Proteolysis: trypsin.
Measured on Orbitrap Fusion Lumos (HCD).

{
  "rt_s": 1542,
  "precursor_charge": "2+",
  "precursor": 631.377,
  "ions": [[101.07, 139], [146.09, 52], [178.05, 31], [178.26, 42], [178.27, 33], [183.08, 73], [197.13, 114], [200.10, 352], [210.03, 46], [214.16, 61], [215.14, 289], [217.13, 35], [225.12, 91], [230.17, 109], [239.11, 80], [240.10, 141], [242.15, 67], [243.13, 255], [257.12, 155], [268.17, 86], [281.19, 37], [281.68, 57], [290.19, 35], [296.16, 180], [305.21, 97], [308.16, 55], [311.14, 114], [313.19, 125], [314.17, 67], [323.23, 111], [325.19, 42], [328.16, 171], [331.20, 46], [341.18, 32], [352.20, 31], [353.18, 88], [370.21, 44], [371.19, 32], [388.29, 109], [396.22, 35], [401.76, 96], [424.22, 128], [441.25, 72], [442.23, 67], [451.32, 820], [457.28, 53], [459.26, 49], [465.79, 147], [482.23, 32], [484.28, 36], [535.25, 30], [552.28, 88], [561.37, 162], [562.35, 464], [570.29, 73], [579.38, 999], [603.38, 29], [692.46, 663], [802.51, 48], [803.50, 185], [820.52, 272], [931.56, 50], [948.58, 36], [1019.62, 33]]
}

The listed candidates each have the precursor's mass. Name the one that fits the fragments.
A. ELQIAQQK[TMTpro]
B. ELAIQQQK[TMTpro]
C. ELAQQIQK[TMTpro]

C = ELAQQIQK[TMTpro].

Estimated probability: 99%
Ion assignments:
ion	m/z
Imm-Q	101.07
internal-AQ	200.10
internal-QI-CO	214.16
a2	215.14
b2-H2O	225.12
internal-QI	242.15
b2	243.13
internal-QQ	257.12
b3-H2O	296.16
tag ion	305.21
internal-LAQ	313.19
b3	314.17
internal-AQQ	328.16
internal-QQI	370.21
b4-H2O	424.22
internal-LAQQ	441.25
b4	442.23
y1	451.32
b5-H2O	552.28
y2-H2O	561.37
y2-NH3	562.35
b5	570.29
y2	579.38
y3	692.46
y4-H2O	802.51
y4-NH3	803.50
y4	820.52
y5-NH3	931.56
y5	948.58
y6	1019.62